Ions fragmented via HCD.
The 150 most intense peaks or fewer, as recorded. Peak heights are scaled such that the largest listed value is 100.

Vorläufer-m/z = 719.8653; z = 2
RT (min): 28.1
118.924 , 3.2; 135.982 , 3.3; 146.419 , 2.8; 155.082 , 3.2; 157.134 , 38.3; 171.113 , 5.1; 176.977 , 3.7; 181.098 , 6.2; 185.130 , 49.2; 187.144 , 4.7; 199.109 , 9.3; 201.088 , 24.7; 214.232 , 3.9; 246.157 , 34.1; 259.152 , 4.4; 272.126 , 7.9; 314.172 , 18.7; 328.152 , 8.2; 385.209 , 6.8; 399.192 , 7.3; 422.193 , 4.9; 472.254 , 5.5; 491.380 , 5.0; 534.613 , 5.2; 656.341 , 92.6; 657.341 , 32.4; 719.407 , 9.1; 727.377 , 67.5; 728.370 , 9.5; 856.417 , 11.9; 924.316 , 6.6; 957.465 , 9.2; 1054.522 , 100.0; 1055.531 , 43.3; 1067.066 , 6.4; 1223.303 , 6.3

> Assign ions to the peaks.
246.157  y2 +AR
472.254  y4 +PE
656.341  y6 +PS
727.377  y7 +A
856.417  y8 +E
957.465  y9 +T
1054.522  y10 +P
185.130  b2 +LA
314.172  b3 +E
385.209  b4 +A
157.134  a2
171.113  int(PT-CO)
181.098  int(PT-H2O)
199.109  int(PT)
201.088  int(AE)
272.126  int(AEA)
328.152  int(PTE)
399.192  int(EAPT)
657.341  y6 isotope
1055.531  y10 isotope

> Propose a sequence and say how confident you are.
LAEAPTEAPSPEAR [99%]

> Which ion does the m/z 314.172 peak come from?
m/z 314.172 is identified as b3, representing the first 3 residues (LAE), charge 1+.

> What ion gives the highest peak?
Assignment for m/z 1054.522: y10, i.e. the last 10 residues (PTEAPSPEAR), charge 1+.

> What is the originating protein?
Scaffold attachment factor B1 (SAFB, Q15424), residues 335 to 348; number of other genes with the same peptide: 1.